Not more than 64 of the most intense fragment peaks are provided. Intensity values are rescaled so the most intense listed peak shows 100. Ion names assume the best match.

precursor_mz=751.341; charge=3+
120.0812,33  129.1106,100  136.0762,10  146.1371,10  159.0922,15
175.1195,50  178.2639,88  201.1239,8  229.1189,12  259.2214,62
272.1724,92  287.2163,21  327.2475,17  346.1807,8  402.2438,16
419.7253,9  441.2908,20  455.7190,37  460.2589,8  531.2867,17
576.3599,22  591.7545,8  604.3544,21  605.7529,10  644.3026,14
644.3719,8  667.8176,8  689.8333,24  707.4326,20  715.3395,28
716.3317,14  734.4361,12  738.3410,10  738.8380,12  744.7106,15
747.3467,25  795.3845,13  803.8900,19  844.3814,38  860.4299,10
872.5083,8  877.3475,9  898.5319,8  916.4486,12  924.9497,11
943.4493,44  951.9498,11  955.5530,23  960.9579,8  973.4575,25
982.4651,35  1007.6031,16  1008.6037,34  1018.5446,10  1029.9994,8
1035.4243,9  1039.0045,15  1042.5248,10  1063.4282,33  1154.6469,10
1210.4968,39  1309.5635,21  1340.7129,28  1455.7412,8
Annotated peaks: 175.1195 = y1, 272.1724 = y2, 644.3026 = y5, 715.3395 = y6, 844.3814 = y7, 943.4493 = y8, 1042.5248 = y9, 877.3475 = b8, 1063.4282 = b9, 1210.4968 = b10, 605.7529 = b10 2+, 1309.5635 = b11, 120.0812 = immonium F, 136.0762 = immonium Y, 159.0922 = immonium W
Leading candidate: FADHGYEGWFVVEAEQDPR
Confidence: very strong, 99%
Modified residues: none
Molecular formula: C103H138N26O32
Calculated monoisotopic mass: 2250.9970 Da
Explained intensity: 32%
Cleavages seen: 9 of 18
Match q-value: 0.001
Protein's organism: Rhizobium etli
Residues whose order the peaks leave open: F1-G8, E15-D17

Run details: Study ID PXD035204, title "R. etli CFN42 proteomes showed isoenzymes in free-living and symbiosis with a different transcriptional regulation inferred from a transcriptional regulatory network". Organism of origin: Rhizobium etli CFN 42. Sample details: strain: CFN42; material: free-living cells; setting: free-living culture; time: 6 h growth; medium: minimal medium with ammonium chloride and succinate. Proteolysis: trypsin. Measured on LTQ (HCD).